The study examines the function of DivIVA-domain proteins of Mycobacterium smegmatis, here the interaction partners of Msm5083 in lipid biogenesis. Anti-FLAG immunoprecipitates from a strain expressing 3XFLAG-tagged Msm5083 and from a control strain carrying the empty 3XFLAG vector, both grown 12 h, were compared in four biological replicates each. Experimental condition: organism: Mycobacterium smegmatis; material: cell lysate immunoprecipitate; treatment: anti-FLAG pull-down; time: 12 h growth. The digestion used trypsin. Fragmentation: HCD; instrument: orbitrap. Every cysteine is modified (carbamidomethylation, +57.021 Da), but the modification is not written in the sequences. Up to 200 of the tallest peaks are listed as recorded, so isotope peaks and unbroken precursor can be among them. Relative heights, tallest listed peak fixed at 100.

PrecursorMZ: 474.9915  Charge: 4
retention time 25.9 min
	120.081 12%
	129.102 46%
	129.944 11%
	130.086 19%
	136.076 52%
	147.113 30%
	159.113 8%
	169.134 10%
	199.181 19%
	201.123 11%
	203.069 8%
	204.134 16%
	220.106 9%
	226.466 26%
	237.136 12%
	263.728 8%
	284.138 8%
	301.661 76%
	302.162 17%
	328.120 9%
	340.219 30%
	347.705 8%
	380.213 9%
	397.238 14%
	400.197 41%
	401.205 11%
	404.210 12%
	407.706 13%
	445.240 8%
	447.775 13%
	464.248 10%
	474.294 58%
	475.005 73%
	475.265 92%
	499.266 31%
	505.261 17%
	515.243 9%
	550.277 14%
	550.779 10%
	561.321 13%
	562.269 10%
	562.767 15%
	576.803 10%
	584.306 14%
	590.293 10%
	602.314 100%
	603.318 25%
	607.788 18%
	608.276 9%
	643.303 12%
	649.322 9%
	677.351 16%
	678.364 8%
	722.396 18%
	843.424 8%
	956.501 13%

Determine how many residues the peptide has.
Number of residues: 18.

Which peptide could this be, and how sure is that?
1. YVHVLADGDIHSSGDLAK [very high, 99%]

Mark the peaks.
129.102 = y1-H2O, 130.086 = y1-NH3, 136.076 = immonium Y, 147.113 = y1, 201.123 = y2-NH3, 400.197 = b3, 407.706 = y8 2+, 464.248 = y9 2+, 499.266 = b4, 550.277 = y11 2+, 550.779 = y11 2+ M+1, 607.788 = y12 2+, 643.303 = y13 2+, 677.351 = y7